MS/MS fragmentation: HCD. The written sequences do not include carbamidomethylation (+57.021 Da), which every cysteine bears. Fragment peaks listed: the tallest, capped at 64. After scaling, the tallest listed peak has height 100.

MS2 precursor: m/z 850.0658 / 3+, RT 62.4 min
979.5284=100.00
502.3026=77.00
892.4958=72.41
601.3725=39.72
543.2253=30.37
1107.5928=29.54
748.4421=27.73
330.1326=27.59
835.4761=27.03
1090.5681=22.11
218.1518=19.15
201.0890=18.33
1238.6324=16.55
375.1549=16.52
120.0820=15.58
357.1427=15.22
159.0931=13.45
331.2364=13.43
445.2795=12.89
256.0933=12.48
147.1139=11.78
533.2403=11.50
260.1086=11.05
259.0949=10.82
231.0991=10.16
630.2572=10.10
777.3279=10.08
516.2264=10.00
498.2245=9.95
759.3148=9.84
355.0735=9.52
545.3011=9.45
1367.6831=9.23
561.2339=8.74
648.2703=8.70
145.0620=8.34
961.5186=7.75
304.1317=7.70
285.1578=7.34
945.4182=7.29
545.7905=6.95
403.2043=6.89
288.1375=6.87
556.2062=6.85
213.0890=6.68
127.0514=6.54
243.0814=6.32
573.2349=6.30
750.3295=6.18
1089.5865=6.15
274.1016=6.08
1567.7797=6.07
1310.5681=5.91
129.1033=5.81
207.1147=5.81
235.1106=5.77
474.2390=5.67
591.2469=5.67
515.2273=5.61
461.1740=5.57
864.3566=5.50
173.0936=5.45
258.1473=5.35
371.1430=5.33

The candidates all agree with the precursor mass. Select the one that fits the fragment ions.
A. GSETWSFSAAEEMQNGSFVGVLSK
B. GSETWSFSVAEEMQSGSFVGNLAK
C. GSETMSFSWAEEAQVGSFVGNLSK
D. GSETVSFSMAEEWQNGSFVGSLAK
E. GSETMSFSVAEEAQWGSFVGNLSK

B fits best.

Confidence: firm
Interpreted peaks: 979.53 [y10], 502.30 [y5], 892.50 [y9], 601.37 [y6], 543.23 [b5-H2O], 1107.59 [y11], 748.44 [y7], 330.13 [int. AEE], 835.48 [y8], 1090.57 [y11-NH3], 218.15 [y2], 201.09 [int. AE], 1238.63 [y12], 375.15 [b4], 120.08 [immonium F], 357.14 [b4-H2O], 159.09 [immonium W], 331.24 [y3], 445.28 [y4], 256.09 [b3-H2O], 147.11 [y1], 533.24 [a5], 260.11 [int. MQ], 259.09 [int. EE], 231.10 [int. ET], 630.26 [b6-H2O], 777.33 [b7-H2O], 1367.68 [y13], 561.23 [b5], 648.27 [b6], 145.06 [b2], 961.52 [y10-H2O], 285.16 [int. GNL], 545.79 [y11-NH3^2+], 288.14 [int. TW], 213.09 [int. ET-H2O], 127.05 [b2-H2O], 1089.59 [y11-H2O], 274.10 [b3], 1310.57 [b12], 129.10 [y1-H2O], 207.11 [int. SF-CO], 235.11 [int. SF], 461.17 [int. AEEM], 864.36 [b8-H2O], 173.09 [int. AE-CO], 258.15 [int. SVA]